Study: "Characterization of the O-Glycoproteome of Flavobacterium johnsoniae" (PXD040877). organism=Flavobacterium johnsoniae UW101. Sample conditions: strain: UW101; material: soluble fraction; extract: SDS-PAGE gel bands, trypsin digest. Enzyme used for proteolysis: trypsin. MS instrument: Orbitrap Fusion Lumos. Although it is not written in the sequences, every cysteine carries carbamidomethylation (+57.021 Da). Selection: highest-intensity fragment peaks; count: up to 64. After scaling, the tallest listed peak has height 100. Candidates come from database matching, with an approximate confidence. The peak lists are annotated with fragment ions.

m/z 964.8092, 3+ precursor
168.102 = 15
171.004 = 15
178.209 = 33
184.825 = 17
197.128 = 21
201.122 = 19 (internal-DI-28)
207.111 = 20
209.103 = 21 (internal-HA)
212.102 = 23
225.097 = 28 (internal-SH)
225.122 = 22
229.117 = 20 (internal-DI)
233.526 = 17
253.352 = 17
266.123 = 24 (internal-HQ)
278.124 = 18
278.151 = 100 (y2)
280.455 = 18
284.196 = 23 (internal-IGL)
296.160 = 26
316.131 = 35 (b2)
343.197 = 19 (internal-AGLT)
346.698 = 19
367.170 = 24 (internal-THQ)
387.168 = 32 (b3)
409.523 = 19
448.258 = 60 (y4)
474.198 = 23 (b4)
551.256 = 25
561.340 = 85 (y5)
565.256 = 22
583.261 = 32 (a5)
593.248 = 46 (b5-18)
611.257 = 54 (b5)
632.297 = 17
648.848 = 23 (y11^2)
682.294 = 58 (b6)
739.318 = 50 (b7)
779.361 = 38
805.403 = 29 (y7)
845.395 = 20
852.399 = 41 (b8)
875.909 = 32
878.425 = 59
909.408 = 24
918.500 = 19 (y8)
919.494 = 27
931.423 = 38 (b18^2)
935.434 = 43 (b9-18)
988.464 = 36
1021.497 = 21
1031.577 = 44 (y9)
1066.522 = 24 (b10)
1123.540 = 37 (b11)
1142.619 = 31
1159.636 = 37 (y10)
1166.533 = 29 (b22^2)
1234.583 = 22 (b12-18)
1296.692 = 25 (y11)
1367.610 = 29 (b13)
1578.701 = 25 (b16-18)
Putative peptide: [Acetyl]-ICASHAGLTLGEDGATHQILEDIGLMK
Match confidence: probable, 90%
PTMs: acetylation on the N-terminus
Molecular formula: C123H202N34O42S2
Error: -3.4 ppm
Matched intensity: 65%
Backbone bonds with an ion: 18 of 26
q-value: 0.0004
Source protein: Transketolase, central region (Fjoh_0049, A5FNX8)